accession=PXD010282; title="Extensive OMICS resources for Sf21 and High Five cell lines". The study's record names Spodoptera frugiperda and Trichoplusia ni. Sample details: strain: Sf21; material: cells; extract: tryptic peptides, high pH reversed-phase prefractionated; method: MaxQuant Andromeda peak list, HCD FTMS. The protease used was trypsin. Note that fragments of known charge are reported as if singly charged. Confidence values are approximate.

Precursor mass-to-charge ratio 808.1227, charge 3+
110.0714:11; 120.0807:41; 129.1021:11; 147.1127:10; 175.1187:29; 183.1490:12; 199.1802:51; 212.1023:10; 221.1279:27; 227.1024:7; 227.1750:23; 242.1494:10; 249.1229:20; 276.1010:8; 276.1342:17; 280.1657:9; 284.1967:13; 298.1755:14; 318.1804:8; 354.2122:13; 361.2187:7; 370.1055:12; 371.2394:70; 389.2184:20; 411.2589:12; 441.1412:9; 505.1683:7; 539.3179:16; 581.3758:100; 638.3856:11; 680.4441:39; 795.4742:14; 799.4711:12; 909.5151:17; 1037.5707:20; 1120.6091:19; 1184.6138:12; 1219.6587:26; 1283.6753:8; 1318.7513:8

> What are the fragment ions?
120.0807: imm F | 175.1187: y1+ | 199.1802: a2+ | 227.1750: b2+ | 242.1494: internal-LQ | 276.1010: internal-M(ox)Q | 276.1342: internal-GFA | 280.1657: internal-PSL-H2O | 284.1967: b3+ | 298.1755: internal-PSL | 318.1804: internal-IGF | 354.2122: y3-NH3+ | 371.2394: y3+ | 389.2184: internal-IGFA | 411.2589: internal-PSLL | 505.1683: internal-M(ox)QND | 539.3179: internal-PSLLQ | 581.3758: y5+ | 638.3856: internal-PSLLQV | 680.4441: y6+ | 795.4742: y7+ | 799.4711: b8+ | 909.5151: y8+ | 1037.5707: y9+ | 1120.6091: y10-CH4SO+ | 1184.6138: y10+ | 1283.6753: y11+ | 1318.7513: y12-CH4SO+

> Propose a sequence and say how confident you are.
IIGFAPSLLQVVM(ox)QNDVPIPVR (prob. 0.99)

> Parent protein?
Importin-7 isoform X1 (LOC118279335, A0A9R0DII1, Spodoptera frugiperda), residues 32 to 53 (not unique: other genes encoding it, 2).

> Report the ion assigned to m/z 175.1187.
The peak at m/z 175.1187 belongs to y1+, i.e. the last residue (R), charge 1+.

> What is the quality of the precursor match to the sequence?
The m/z should be 808.1224 in theory, so the error is +0.4 ppm.